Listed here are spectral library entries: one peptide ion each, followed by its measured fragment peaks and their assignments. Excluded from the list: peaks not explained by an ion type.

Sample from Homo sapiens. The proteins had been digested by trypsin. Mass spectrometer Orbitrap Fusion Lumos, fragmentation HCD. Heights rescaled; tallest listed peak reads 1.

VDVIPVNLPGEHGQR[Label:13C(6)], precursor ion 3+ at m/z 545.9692
<peaks>
- 155.082  0.018 int. PG
- 169.134  0.234 int. PV-CO
- 181.140  0.022 y1+
- 183.150  0.020 int. IP-CO
- 185.165  0.065 int. VI-CO
- 187.108  0.083 a2+
- 197.129  0.145 int. PV
- 200.140  0.066 int. NL-CO
- 211.145  0.024 int. IP
- 213.161  0.018 int. VI
- 214.119  0.042 int. VN
- 215.103  0.281 b2+
- 228.135  0.026 int. NL
- 268.166  0.023 int. LPG
- 286.177  0.059 a3+
- 311.172  0.491 int. PVN
- 314.172  0.375 b3+
- 328.188  0.017 int. DVI
- 366.220  0.039 y3+
- 393.702  0.171 y7++
- 424.257  0.123 int. IPVN
- 450.244  0.030 y8++
- 503.280  0.098 y4+
- 507.266  0.044 y9++
- 556.800  0.033 y10++
- 596.816  0.024 y11-NH3++
- 605.327  0.162 y11++
- 632.323  0.016 y5+
- 661.869  0.021 y12++
- 689.344  0.064 y6+
- 768.386  0.021 y7-H2O+
- 769.372  0.044 y7-NH3+
- 786.398  1.000 y7+
- 899.482  0.103 y8+
- 996.501  0.025 y9-NH3+
- 1013.525  0.237 y9+
- 1112.594  0.045 y10+
- 1209.647  0.048 y11+
</peaks>
Confidence: 0.99